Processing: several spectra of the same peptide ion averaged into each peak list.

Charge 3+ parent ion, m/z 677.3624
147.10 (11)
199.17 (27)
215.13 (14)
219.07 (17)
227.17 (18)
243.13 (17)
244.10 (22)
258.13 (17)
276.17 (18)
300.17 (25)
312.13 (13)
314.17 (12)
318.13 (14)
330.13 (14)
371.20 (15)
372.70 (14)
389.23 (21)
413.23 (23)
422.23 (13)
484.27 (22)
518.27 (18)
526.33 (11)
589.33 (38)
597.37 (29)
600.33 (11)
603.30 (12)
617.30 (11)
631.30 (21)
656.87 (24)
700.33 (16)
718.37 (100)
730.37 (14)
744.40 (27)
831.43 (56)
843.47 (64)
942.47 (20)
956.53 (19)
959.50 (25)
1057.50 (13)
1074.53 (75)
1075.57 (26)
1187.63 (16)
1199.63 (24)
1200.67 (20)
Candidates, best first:
1. ILGELAM[Oxidation]VLDQIEAELEK | firm, 99%
Theoretical neutral mass: 2029.0653 Da | Intensity explained: 63% | Bond coverage: 13 of 17 | Order not shown by the fragments: G3-E4, L16-K18
Assigned peaks:
147.10 (11) unassigned
199.17 (27) unassigned
215.13 (14) unassigned
219.07 (17) unassigned
227.17 (18) b2+
243.13 (17) internal EL
244.10 (22) unassigned
258.13 (17) unassigned
276.17 (18) unassigned
300.17 (25) unassigned
312.13 (13) unassigned
314.17 (12) internal ELA
318.13 (14) unassigned
330.13 (14) internal EAE
371.20 (15) unassigned
372.70 (14) unassigned
389.23 (21) y3+
413.23 (23) b4+
422.23 (13) unassigned
484.27 (22) unassigned
518.27 (18) y4+
526.33 (11) b5+
589.33 (38) y5+
597.37 (29) b6+
600.33 (11) unassigned
603.30 (12) unassigned
617.30 (11) unassigned
631.30 (21) unassigned
656.87 (24) unassigned
700.33 (16) y6-H2O+
718.37 (100) y6+
730.37 (14) unassigned
744.40 (27) b7+
831.43 (56) y7+
843.47 (64) b8+
942.47 (20) y8-NH3+
956.53 (19) b9+
959.50 (25) y8+
1057.50 (13) y9-NH3+
1074.53 (75) y9+
1075.57 (26) unassigned
1187.63 (16) y10+
1199.63 (24) b11+
1200.67 (20) unassigned

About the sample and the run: Source organism: Rattus norvegicus. Frag. method: CID.